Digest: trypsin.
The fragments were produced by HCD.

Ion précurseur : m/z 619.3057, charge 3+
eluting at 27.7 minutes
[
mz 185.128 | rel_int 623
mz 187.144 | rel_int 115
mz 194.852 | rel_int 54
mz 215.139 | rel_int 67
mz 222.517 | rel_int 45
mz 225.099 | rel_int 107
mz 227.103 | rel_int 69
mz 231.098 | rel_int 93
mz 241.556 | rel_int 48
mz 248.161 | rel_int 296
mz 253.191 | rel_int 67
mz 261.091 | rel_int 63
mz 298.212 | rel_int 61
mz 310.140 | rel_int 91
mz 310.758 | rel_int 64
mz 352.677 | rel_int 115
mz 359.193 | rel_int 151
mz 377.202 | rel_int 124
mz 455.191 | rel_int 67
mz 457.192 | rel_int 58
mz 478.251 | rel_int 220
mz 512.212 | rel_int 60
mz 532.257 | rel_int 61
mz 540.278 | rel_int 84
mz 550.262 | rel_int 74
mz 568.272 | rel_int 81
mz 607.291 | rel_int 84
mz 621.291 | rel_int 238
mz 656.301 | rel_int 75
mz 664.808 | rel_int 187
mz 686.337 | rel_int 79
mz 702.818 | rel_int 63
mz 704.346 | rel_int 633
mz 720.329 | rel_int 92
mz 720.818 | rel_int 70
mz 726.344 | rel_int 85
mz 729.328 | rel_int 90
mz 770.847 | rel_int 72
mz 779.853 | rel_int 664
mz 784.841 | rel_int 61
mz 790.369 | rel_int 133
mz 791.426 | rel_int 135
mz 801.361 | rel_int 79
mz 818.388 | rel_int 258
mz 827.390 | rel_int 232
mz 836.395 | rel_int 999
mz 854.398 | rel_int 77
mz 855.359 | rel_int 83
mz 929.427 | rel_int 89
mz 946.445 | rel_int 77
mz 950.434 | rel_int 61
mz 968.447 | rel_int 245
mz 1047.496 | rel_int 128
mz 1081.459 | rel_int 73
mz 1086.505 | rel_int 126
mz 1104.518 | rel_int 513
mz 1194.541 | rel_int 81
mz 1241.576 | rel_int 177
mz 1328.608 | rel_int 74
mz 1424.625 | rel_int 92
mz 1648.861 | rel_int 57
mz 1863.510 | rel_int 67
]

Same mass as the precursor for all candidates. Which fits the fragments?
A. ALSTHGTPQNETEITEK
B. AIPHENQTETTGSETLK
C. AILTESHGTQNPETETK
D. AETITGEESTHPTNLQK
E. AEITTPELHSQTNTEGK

AILTESHGTQNPETETK, candidate C.

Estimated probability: 99%
Ions assigned:
y2	248.161
y3	377.202
y4	478.251
y5	607.291
y6	704.346
y6++	352.677
y7	818.388
y8	946.445
y9	1047.496
y10	1104.518
y11	1241.576
y11++	621.291
y12	1328.608
y12++	664.808
y13++	729.328
y14++	779.853
y15++	836.395
b2	185.128
b3	298.212
y3-H2O	359.193
y6-H2O	686.337
y7-NH3	801.361
y8-NH3	929.427
y10-H2O	1086.505
y13-H2O++	720.329
y13-NH3++	720.818
y14-H2O++	770.847
y15-H2O++	827.390
b11-NH3++	568.272
int LT-CO	187.144
int LT	215.139
int SH	225.099
int PE	227.103
int TE	231.098
int TESH	455.191
int PETE	457.192